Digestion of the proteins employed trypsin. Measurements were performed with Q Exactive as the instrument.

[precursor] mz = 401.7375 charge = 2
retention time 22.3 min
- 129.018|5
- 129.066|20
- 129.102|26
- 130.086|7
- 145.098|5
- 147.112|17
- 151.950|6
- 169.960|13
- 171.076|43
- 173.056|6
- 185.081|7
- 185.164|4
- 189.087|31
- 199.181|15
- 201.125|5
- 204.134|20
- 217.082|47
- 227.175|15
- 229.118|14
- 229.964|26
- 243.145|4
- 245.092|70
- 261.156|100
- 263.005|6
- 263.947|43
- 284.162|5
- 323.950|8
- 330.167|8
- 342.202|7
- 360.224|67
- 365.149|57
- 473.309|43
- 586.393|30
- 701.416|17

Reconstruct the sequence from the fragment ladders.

The neutral mass calculated from the precursor m/z 401.7375 and charge 2+ is 801.460 Da.

Take water plus a proton (19.018) as the start and read the y series from the C-terminus:
y1 147.112: +128.094 = K
y2 204.134: +57.022 = G
y3 261.156: +57.022 = G
y4 360.224: +99.068 = V
y5 473.309: +113.085 = L/I
y6 586.393: +113.084 = L/I
y7 701.416: +115.023 = D
What remains between the final y ion and the whole peptide (MH+)? 101.05 = T

b ions: N-terminus first, starting mass one proton (1.007):
b2 217.082: +216.075 = a mass that would fit C + L/I, or D + T, or E + S
b3 330.167: +113.085 = L/I

Matched peptide: TDLLVGGK. Calculated mass: 801.460 Da. These steps cannot tell L from I.

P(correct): 99%
Peak identities: y_1-H2O = 129.102; y_1-NH3 = 130.086; y_1 = 147.112; a_2 = 189.087; int(LL-CO) = 199.181; int(DL-CO) = 201.125; y_2 = 204.134; b_2 = 217.082; int(LL) = 227.175; int(DL) = 229.118; y_3-H2O = 243.145; y_3 = 261.156; b_3 = 330.167; int(DLL) = 342.202; y_4 = 360.224; y_5 = 473.309; y_6 = 586.393; y_7 = 701.416